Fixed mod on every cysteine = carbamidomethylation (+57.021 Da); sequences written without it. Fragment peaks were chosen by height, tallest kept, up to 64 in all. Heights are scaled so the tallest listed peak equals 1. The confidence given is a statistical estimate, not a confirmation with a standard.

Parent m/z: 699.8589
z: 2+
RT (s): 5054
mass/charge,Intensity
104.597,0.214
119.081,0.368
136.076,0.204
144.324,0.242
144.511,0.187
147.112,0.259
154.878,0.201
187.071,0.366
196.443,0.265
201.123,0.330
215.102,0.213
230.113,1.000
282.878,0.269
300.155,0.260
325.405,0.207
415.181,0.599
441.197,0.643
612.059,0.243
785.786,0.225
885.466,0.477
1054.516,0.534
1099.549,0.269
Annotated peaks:
147.11 → y1+
885.47 → y8+
1099.55 → y10+
187.07 → b2+
300.16 → b3+
415.18 → b4+
441.20 → internal-PDLD
Candidate peptides:
  ADIDVNAPDLDIK (90%)
PTMs: none; Precursor error: -0.4 ppm; Intensity explained: 38%; Protein match: AHNAK nucleoprotein (AHNAK, A0A671VWS5); Position in protein: 4121-4133

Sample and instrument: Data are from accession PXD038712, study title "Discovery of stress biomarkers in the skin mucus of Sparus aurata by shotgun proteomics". Sample: Sparus aurata. Sample details: material: skin mucus; treatment: hypoxia. The digesting enzyme was trypsin. Run on Q Exactive.